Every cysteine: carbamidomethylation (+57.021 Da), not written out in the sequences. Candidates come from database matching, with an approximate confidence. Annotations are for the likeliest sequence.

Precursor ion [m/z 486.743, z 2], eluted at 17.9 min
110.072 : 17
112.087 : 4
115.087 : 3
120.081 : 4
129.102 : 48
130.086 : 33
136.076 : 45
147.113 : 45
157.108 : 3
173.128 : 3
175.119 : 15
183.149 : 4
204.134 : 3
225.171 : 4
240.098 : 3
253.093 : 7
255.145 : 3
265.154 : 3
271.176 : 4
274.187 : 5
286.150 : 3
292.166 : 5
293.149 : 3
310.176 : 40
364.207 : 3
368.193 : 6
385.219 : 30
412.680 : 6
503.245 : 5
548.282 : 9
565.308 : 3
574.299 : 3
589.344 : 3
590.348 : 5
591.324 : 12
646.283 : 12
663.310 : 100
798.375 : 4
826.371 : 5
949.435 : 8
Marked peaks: 112.087 -> imm(R-NH3), 129.102 -> y1-H2O, 130.086 -> y1-NH3, 136.076 -> imm(Y), 147.113 -> y1, 292.166 -> y2-H2O, 293.149 -> y2-NH3, 310.176 -> y2, 368.193 -> b3-NH3, 385.219 -> b3, 548.282 -> b4, 646.283 -> b5-NH3, 663.310 -> b5, 798.375 -> a6, 826.371 -> b6
Proposed peptide: RLDYDYK (prob. 0.98)
Mods: none | Share of listed intensity explained: 75% | Bond coverage: 4 of 6 | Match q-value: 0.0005 | From protein: Endophilin-A3 (SH3GL3, Q99963) | Protein positions: 165-171 | Protein's organism: Homo sapiens | Neutral mass: 971.471 Da | Stretches of unproven order: R1-D3

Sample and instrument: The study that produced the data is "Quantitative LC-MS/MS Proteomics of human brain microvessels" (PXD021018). Sample organism: Homo sapiens. The digestion used trypsin. Data were collected with HCD fragmentation on Q Exactive HF.